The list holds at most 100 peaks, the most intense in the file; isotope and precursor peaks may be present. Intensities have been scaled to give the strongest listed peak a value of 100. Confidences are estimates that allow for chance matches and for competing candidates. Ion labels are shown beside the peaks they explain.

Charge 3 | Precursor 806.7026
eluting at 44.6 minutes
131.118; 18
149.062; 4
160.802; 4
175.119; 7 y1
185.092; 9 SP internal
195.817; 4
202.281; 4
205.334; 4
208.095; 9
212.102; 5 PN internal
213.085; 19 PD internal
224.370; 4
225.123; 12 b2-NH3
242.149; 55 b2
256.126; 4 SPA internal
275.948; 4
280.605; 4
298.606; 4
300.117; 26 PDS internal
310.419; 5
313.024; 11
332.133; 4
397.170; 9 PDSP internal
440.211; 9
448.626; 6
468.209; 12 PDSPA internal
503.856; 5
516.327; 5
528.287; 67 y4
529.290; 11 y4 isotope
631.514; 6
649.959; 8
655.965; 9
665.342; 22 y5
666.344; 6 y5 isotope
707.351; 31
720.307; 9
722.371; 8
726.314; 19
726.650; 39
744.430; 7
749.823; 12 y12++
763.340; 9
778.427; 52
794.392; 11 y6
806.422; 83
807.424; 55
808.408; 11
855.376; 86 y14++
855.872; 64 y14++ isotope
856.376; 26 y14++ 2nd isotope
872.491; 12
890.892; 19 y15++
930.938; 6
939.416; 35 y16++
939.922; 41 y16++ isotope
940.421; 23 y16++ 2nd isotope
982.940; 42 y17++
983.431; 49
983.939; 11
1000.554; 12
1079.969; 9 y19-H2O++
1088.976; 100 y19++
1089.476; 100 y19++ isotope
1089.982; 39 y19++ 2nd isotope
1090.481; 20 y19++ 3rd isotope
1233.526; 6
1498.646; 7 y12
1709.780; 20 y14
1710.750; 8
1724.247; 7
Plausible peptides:
1. IQPDSPAPNPFSEEDEHPQQR - secure
PTMs: none
Formula: C103H152N30O38
Error: -1.0 ppm
Backbone bonds with an ion: 10 of 20
Species: Homo sapiens
Observed mass: 2417.086 Da

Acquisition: Taxonomy: Homo sapiens. Fragmented by HCD.